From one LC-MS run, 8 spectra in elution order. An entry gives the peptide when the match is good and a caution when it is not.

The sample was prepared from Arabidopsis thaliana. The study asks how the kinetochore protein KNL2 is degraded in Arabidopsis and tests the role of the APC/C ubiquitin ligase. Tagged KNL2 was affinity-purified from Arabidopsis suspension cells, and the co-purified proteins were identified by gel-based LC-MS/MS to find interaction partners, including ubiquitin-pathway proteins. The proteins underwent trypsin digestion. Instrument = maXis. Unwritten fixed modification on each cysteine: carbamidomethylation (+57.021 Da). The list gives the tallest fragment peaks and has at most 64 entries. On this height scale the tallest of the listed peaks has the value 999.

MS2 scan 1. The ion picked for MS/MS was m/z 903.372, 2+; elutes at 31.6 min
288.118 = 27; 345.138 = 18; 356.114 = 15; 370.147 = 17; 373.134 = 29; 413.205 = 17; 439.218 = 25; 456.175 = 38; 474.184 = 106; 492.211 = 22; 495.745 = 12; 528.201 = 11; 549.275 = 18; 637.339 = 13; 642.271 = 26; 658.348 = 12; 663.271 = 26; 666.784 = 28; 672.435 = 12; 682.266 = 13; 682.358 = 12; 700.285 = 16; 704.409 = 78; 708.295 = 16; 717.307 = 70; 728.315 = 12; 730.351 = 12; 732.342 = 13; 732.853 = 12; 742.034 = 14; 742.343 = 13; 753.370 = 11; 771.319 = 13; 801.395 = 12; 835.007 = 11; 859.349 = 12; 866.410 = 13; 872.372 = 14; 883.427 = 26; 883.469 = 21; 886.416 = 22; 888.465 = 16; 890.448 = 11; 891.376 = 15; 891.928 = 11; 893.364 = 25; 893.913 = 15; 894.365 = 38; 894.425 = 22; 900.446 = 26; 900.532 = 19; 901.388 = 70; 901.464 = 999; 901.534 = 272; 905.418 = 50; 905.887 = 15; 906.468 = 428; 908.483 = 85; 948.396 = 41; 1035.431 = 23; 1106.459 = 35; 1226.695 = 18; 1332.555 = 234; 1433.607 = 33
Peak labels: int(GET) at 288.118, a4 at 345.138, b4 at 373.134, y3 at 439.218, b5-H2O at 456.175, b5 at 474.184, y12^2 at 666.784, b7-H2O at 682.266, b7 at 700.285, y13-H2O^2 at 708.295, y13^2 at 717.307, b8 at 771.319, y7 at 891.376, precursor-H2O^2 at 894.365, y8 at 948.396, y9 at 1035.431, y10 at 1106.459, y12 at 1332.555, y13 at 1433.607
Leading candidate: DAGETPEASGSYSDYEK
Certainty: 0.90
Other contenders: -
Formula: C75H108N18O34
Calculated monoisotopic mass: 1804.7275 Da

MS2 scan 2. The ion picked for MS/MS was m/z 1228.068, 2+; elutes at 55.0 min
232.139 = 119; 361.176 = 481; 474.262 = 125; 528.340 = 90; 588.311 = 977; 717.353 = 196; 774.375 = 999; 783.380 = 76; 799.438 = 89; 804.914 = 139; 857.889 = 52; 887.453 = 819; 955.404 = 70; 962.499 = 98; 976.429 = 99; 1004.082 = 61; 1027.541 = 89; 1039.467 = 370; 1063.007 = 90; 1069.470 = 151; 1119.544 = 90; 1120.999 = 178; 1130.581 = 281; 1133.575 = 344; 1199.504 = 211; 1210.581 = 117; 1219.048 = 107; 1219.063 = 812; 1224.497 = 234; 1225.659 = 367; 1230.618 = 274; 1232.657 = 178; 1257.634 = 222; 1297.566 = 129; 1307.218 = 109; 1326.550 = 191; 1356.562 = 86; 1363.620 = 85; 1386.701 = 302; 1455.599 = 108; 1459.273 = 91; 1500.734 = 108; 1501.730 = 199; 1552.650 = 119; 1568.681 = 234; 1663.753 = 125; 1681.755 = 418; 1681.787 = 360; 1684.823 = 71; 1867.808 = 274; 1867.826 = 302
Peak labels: y2 at 232.139, y3 at 361.176, y4 at 474.262, y5 at 588.311, y6 at 717.353, y7 at 774.375, y8 at 887.453, b8 at 955.404, y18^2 at 1039.467, b9 at 1069.470, y19^2 at 1120.999, precursor-H2O^2 at 1219.063, y11 at 1257.634, b11 at 1326.550, y12 at 1386.701, b12 at 1455.599, y13 at 1500.734, b13 at 1568.681, b14-H2O at 1663.753, b14 at 1681.755, y15-H2O at 1684.823, b16 at 1867.826
Leading candidate: ITYMDETTNEQEILGENLEGR
Certainty: 0.99
Other contenders: -
Formula: C102H163N27O41S
Calculated monoisotopic mass: 2454.1220 Da

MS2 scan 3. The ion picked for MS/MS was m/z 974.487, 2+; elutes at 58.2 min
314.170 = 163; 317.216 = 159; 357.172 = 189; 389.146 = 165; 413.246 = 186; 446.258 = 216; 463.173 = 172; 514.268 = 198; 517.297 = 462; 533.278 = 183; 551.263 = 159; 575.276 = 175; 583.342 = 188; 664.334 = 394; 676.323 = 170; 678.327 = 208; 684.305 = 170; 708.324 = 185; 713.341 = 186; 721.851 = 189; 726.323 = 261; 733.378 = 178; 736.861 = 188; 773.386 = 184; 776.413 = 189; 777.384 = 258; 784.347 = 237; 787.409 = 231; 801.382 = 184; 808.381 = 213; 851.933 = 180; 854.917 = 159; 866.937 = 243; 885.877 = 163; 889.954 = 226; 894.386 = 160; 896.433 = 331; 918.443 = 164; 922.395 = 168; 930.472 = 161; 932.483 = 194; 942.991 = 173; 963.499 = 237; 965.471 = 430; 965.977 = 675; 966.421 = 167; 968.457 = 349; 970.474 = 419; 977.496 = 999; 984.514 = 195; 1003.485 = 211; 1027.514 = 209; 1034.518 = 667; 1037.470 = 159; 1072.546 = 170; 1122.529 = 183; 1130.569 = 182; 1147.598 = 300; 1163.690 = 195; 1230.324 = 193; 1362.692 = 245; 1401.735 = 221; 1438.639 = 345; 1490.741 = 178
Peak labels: int(AEL) at 314.170, y3 at 317.216, b3 at 357.172, y4 at 446.258, y5 at 517.297, y6 at 664.334, y13-H2O^2 at 736.861, b7-NH3 at 784.347, y14-H2O^2 at 787.409, b7 at 801.382, y15-NH3^2 at 851.933, b8-H2O at 896.433, precursor-H2O^2 at 965.471, precursor-NH3^2 at 965.977, y9 at 1034.518, y10-NH3 at 1130.569, y10 at 1147.598, y12 at 1362.692, y13 at 1490.741
Leading candidate: LDQTQNTIQELM[+15.9949]AELGK
Certainty: 0.99
Other contenders: -
Formula: C81H138N22O31S
Calculated monoisotopic mass: 1946.9619 Da

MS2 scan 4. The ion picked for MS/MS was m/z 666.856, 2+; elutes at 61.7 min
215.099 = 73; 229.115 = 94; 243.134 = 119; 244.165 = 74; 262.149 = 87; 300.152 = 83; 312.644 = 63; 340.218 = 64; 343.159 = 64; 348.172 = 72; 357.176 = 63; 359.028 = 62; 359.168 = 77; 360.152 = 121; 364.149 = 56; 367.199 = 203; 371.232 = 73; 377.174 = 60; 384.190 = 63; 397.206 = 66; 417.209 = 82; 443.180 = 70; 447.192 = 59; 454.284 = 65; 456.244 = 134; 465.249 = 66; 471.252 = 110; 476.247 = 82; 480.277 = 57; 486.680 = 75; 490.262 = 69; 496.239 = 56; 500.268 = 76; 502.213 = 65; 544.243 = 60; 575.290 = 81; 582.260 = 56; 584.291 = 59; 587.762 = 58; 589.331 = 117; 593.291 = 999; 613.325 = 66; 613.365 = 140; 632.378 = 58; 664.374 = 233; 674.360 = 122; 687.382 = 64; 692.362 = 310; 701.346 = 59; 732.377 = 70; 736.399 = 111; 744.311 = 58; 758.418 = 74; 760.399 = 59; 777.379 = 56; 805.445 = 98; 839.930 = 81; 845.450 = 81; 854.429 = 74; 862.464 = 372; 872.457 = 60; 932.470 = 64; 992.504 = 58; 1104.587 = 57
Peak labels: b2 at 229.115, int(LEG) at 300.152, int(PFD) at 360.152, y4 at 496.239, y5-H2O at 575.290, y5 at 593.291, y6-H2O at 674.360, y6 at 692.362, y7 at 805.445, y8-NH3 at 845.450, y8 at 862.464, y10 at 1104.587
Leading candidate: LDLEGIVPFDSK
Certainty: 0.99
Other contenders: -
Formula: C61H97N13O20
Calculated monoisotopic mass: 1331.6973 Da

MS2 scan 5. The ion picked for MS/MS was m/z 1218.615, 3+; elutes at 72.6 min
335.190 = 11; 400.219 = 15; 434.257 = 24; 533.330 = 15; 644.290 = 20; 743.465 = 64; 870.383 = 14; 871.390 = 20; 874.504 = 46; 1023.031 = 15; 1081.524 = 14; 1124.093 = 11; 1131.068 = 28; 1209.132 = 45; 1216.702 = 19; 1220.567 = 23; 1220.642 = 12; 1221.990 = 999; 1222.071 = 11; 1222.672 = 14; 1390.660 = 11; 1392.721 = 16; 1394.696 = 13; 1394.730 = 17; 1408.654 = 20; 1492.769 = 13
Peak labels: y3 at 335.190, b4 at 400.219, y4 at 434.257, y5 at 533.330, b6 at 644.290, y7 at 743.465, b8 at 870.383, y8 at 874.504, b13-H2O at 1390.660, y28^2 at 1392.721, b13 at 1408.654, y14 at 1492.769
Leading candidate: ATQVDEPEPQVDVSLGASGPALVGEDFAMPIVVTSK
Certainty: 0.90
Other contenders: -
Formula: C160H257N39O56S
Calculated monoisotopic mass: 3652.8182 Da

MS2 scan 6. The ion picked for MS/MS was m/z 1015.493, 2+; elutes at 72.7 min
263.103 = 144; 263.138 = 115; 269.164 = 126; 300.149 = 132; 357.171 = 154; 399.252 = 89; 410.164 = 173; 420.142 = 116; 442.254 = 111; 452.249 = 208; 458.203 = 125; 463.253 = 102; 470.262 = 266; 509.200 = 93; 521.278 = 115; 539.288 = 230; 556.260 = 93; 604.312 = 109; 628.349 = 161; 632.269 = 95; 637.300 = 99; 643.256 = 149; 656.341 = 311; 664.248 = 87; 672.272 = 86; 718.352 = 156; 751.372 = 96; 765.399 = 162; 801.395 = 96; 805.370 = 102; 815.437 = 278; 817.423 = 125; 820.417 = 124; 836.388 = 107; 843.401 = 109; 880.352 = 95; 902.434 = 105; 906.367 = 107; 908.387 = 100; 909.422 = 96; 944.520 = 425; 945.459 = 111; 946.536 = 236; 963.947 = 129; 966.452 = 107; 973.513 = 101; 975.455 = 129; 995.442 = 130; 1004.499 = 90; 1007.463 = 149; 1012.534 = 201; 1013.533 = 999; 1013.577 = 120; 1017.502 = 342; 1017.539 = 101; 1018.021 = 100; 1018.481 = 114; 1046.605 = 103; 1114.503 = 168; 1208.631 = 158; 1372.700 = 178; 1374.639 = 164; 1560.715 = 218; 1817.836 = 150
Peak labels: y4 at 452.249, b5 at 470.262, y5-H2O at 521.278, y5 at 539.288, a6 at 628.349, b6 at 656.341, y7 at 815.437, y14-H2O^2 at 836.388, y16^2 at 909.422, b10 at 1114.503, y12 at 1374.639, y13 at 1560.715, y16 at 1817.836
Leading candidate: VLAGEWDDVETYLSGFTK
Certainty: 0.90
Other contenders: -
Formula: C93H136N20O31
Calculated monoisotopic mass: 2028.9680 Da

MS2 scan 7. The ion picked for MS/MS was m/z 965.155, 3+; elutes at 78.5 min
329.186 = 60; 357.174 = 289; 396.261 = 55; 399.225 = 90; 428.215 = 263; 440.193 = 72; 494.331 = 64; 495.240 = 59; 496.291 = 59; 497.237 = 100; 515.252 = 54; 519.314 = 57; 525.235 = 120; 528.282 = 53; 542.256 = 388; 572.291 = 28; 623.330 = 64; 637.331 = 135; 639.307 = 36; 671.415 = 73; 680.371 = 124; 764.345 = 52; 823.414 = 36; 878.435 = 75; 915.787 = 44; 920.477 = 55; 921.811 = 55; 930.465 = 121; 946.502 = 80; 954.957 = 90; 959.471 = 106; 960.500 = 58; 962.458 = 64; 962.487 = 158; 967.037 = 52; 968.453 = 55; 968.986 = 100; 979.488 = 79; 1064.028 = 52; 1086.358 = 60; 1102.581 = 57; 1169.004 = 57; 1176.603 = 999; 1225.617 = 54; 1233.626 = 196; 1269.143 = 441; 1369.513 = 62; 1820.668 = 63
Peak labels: b3 at 357.174, b4 at 428.215, b5-NH3 at 525.235, b5 at 542.256, b6 at 639.307, precursor-NH3^3 at 959.471, y20^2 at 1176.603, y21^2 at 1233.626, y22^2 at 1269.143
Leading candidate: DLQANPDMWLQVVHILQNTNSLDTK
Certainty: 0.60
Other contenders: -

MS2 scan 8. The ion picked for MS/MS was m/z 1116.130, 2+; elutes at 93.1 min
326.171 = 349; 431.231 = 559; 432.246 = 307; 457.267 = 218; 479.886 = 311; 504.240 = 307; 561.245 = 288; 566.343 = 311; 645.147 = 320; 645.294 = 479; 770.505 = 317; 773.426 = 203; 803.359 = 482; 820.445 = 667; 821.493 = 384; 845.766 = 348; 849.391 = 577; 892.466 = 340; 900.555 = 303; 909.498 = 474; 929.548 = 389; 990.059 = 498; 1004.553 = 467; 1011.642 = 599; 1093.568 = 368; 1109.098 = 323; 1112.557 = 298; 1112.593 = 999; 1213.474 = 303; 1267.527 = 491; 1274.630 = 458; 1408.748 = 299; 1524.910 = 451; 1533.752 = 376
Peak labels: y4 at 431.231, b7 at 820.445, b9 at 1004.553, y10 at 1011.642, b12-NH3 at 1274.630, y15 at 1524.910
Leading candidate: AFFNQVIALSEAGLLLLANAR
Certainty: 0.90
Other contenders: -
Formula: C103H167N27O28
Calculated monoisotopic mass: 2230.2474 Da